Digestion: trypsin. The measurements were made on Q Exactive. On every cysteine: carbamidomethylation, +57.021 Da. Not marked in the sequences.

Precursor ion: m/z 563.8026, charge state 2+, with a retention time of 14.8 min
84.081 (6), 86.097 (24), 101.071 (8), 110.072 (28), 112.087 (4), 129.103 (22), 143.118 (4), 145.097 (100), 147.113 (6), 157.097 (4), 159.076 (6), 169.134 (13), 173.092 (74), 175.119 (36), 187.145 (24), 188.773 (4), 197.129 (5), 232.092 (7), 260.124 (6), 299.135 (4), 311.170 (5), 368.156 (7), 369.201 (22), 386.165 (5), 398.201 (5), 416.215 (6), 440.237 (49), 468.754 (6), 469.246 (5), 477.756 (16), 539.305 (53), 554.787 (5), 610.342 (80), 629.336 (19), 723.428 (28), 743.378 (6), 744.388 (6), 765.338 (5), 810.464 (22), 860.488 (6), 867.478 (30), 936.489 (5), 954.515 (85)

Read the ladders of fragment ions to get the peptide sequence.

The precursor m/z of 563.8026 at charge 2+ translates to a neutral mass of 1125.591 Da.

Here is the y series, read from the C-terminus and starting from water plus a proton (19.018):
y1 175.119: +156.101 = R
y3 369.201: +194.082 = perhaps G + H (order unknown)
y4 440.237: +71.036 = A
y5 539.305: +99.068 = V
y6 610.342: +71.037 = A
y7 723.428: +113.086 = L/I
y8 810.464: +87.036 = S
y9 867.478: +57.014 = G
y10 954.515: +87.037 = S
Gap from the last y ion to MH+: 172.08 = perhaps A + T (order unknown)

We read the b series from the N-terminus, starting from a proton (1.007):
b2 173.092: +172.085 = perhaps A + T (order unknown)
b3 260.124: +87.032 = S

Result: {172.085}SGSLAVA{194.082}R, incomplete where a mass is shown. L is written for L/I.

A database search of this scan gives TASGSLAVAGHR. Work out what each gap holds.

TA accounts for the 172.085 gap (calc. 172.085).
GH accounts for the 194.082 gap (calc. 194.080).
Peptide mass: 1125.589 Da (calculated).

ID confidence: firm, 99%
Peaks accounted for: 175.119 y1 | 369.201 y3 | 440.237 y4 | 539.305 y5 | 610.342 y6 | 723.428 y7 | 810.464 y8 | 867.478 y9 | 954.515 y10 | 477.756 y10^2 | 173.092 b2 | 260.124 b3 | 936.489 y10-18 | 468.754 y10-18^2 | 469.246 y10-17^2 | 299.135 b4-18 | 386.165 b5-18 | 145.097 a2 | 159.076 internal AS | 232.092 internal SGS | 86.097 L/I immonium | 110.072 H immonium | 112.087 R-17 immonium